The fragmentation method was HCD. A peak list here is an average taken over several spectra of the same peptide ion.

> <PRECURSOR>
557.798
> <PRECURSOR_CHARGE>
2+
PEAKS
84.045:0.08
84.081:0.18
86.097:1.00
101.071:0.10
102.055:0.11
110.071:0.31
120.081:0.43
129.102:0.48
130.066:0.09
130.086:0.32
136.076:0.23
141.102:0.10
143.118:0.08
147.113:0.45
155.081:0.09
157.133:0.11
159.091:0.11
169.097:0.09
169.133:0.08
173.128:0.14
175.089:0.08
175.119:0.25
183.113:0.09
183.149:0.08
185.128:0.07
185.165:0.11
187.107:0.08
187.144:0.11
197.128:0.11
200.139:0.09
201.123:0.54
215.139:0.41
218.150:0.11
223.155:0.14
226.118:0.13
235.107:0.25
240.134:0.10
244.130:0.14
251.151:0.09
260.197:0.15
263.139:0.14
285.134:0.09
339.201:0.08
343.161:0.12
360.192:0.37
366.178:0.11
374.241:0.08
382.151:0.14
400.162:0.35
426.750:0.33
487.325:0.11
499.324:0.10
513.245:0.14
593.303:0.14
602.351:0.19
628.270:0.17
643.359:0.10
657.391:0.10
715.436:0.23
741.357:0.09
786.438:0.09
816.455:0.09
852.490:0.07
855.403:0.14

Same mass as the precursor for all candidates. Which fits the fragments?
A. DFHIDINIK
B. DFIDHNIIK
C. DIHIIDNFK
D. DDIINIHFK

Selected: A, DFHIDINIK. Matched b and y ions stand at 13 for A, 7 for B, 3 for C and 1 for D.

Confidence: secure, 99%
Assignments: imm. K-NH3 (84.081), imm. L/I (86.097), imm. H (110.071), imm. F (120.081), y1-H2O (129.102), y1-NH3 (130.086), y1 (147.113), int. HI-CO (223.155), a2 (235.107), int. HI (251.151), y2 (260.197), int. FH (285.134), int. DIN (343.161), int. HID (366.178), y3 (374.241), b3-H2O (382.151), b3 (400.162), y7++ (426.750), y4 (487.325), b4 (513.245), y5 (602.351), b5 (628.270), y6 (715.436), b6 (741.357), y7 (852.490), b7 (855.403)